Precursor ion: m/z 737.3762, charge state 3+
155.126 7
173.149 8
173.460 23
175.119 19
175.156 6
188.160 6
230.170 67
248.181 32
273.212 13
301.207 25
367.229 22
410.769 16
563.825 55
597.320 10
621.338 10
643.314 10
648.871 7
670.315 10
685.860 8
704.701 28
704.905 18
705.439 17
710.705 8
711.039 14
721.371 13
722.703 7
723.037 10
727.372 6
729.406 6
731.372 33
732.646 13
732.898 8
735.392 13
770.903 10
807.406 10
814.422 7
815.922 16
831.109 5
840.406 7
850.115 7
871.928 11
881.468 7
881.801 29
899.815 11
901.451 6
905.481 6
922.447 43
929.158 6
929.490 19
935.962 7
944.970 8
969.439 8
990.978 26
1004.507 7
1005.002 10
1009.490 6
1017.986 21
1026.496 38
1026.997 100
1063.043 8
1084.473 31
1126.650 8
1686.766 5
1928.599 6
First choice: (tmt)-HTENEEDK(tmt)VSSSSFR (99%)
Mods: a TMT 6/10/11-plex tag on the N-terminus and a TMT 6/10/11-plex tag on K8; Intensity explained: 39%; Bond coverage: 12 of 14; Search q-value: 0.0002; Source protein: Bifunctional coenzyme A synthase (COASY, Q13057); Species: Homo sapiens; Precursor neutral mass: 2209.107 Da
Assignments:
cleaved tag	230.17
y8++	563.83
y14++	922.45
parent-H2O+++	731.37
b7	1084.47
b1	367.23
y1	175.12
b8++	721.37
y13++	871.93
y12++	807.41
b9++	770.90
y9++	621.34
b3	597.32
y6	670.32
b13++	944.97
b6	969.44
y10++	685.86
y8	1126.65
b5	840.41
b10++	814.42
b13-H2O++	935.96
b12++	901.45
b14-H2O++	1009.49

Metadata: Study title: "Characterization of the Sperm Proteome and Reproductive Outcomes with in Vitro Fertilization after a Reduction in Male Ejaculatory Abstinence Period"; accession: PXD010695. The specimen is from Homo sapiens. Sample conditions: material: sperm from semen; clinical group: normal. The protease here was trypsin. How were the spectra acquired? On Orbitrap Fusion, using HCD.